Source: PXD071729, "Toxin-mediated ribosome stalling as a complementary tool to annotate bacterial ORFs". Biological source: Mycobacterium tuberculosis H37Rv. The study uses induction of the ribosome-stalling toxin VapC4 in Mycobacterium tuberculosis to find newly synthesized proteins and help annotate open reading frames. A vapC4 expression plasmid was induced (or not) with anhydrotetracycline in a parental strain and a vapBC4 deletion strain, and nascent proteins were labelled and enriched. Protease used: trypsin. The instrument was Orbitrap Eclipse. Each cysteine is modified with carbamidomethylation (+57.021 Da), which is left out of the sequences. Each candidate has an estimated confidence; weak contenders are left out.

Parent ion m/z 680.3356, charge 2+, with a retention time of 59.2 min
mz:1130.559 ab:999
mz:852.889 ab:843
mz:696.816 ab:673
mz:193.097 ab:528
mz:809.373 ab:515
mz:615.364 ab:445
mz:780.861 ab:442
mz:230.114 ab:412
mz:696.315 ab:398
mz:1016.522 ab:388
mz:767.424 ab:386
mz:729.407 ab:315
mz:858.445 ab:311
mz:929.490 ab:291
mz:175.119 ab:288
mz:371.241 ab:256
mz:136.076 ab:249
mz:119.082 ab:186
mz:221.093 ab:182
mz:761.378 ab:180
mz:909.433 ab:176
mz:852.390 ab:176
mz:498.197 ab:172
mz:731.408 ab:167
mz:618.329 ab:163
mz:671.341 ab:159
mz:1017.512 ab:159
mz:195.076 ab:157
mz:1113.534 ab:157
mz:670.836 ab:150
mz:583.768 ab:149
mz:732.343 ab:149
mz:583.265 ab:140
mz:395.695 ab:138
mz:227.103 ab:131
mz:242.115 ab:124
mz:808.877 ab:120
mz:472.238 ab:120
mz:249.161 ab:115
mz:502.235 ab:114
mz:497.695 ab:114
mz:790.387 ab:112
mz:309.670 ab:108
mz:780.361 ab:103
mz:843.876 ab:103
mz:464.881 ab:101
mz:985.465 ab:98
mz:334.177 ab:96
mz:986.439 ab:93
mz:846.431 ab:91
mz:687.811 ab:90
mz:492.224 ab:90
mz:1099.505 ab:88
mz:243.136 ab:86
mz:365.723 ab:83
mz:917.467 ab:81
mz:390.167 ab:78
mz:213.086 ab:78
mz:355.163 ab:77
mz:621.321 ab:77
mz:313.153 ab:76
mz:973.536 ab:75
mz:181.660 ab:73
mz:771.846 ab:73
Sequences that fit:
1. TQNSAENPFPVR (prob. 99%)
Chemical formula: C58H90N18O20 | Calculated mass: 1358.6579 Da | Precursor error: -0.9 ppm | Matched intensity: 32% | Backbone bonds with an ion: 8 of 11 | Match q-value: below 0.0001 | Source protein: Exodeoxyribonuclease 7 large subunit (xseA, P9WF31) | Position in protein: 2-13
Peak labels:
y1	175.119
y3	371.241
y5	615.364
y6	729.407
y7	858.445
y8	929.490
y9	1016.522
y10	1130.559
b2	230.114
b5	502.235
y10-NH3	1113.534
b2-NH3	213.086
p-H2O 2+	671.341